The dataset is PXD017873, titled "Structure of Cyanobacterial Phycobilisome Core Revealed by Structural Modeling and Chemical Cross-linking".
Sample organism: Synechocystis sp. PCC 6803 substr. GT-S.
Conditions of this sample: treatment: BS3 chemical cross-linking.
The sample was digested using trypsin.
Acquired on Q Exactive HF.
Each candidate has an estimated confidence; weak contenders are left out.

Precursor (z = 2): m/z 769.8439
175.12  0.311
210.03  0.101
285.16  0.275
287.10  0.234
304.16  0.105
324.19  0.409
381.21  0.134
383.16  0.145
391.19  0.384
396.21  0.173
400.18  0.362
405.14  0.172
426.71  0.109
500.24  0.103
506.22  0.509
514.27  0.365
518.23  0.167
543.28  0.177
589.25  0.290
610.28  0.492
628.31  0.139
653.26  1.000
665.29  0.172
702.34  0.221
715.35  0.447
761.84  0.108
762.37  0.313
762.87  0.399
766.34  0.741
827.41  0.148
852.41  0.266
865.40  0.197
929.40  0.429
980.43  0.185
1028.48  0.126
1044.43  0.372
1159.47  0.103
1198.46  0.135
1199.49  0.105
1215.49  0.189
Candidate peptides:
1. (-17.03)-QVLGNDYIM(+15.99)DSER | 99%
Mods: cyclisation to pyroglutamate on the N-terminus and oxidation on M9; Elemental formula: C64H99N17O25S; Error: +0.9 ppm; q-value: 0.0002; Protein match: Phycobilisome 32.1 kDa linker polypeptide, phycocyanin-associated, rod 1 (cpcC1, P73203); Organism: Synechocystis sp.; Measured neutral mass: 1537.673 Da; Residues the ladder does not order: Q1-L3
Annotated peaks:
175.12  0.311 <y1>
210.03  0.101 <?>
285.16  0.275 <int LGN>
287.10  0.234 <int GND>
304.16  0.105 <y2>
324.19  0.409 <b3>
381.21  0.134 <b4>
383.16  0.145 <?>
391.19  0.384 <y3>
396.21  0.173 <?>
400.18  0.362 <int LGND>
405.14  0.172 <?>
426.71  0.109 <?>
500.24  0.103 <?>
506.22  0.509 <y4>
514.27  0.365 <?>
518.23  0.167 <?>
543.28  0.177 <?>
589.25  0.290 <y5-64>
610.28  0.492 <b6>
628.31  0.139 <?>
653.26  1.000 <y5>
665.29  0.172 <?>
702.34  0.221 <y6-64>
715.35  0.447 <?>
761.84  0.108 <?>
762.37  0.313 <?>
762.87  0.399 <?>
766.34  0.741 <y6>
827.41  0.148 <?>
852.41  0.266 <?>
865.40  0.197 <y7-64>
929.40  0.429 <y7>
980.43  0.185 <y8-64>
1028.48  0.126 <?>
1044.43  0.372 <y8>
1159.47  0.103 <?>
1198.46  0.135 <y10-17>
1199.49  0.105 <?>
1215.49  0.189 <y10>